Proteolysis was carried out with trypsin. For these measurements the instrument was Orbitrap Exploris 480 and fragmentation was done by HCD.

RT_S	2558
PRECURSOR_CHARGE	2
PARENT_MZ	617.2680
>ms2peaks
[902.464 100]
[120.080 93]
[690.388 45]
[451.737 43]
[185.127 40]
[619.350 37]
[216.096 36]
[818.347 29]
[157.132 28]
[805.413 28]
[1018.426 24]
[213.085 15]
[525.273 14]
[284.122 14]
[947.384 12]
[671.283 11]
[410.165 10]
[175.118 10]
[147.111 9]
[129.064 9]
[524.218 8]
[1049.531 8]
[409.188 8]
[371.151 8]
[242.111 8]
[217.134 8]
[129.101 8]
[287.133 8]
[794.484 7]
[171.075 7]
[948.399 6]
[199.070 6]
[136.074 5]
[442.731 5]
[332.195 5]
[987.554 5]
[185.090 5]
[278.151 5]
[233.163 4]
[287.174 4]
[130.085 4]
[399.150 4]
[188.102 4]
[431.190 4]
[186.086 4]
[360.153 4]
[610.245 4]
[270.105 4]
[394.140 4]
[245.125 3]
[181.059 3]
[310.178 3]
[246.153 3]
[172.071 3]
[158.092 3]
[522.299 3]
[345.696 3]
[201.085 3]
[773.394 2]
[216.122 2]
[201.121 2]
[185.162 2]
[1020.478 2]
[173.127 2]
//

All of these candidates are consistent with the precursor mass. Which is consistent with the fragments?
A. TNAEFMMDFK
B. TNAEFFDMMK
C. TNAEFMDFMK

Option B. Series b and y, matched ions: 7 for A, 10 for B and 8 for C.

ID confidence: very strong
Annotated peaks:
- 120.080: imm F
- 129.101: y1-H2O
- 130.085: y1-NH3
- 147.111: y1
- 188.102: a2
- 199.070: b2-NH3
- 216.096: b2
- 270.105: b3-NH3
- 278.151: y2
- 287.133: b3
- 394.140: internal-FDM
- 399.150: b4-NH3
- 409.188: y3
- 410.165: internal-FFD
- 524.218: y4
- 671.283: y5
- 818.347: y6
- 947.384: y7
- 1018.426: y8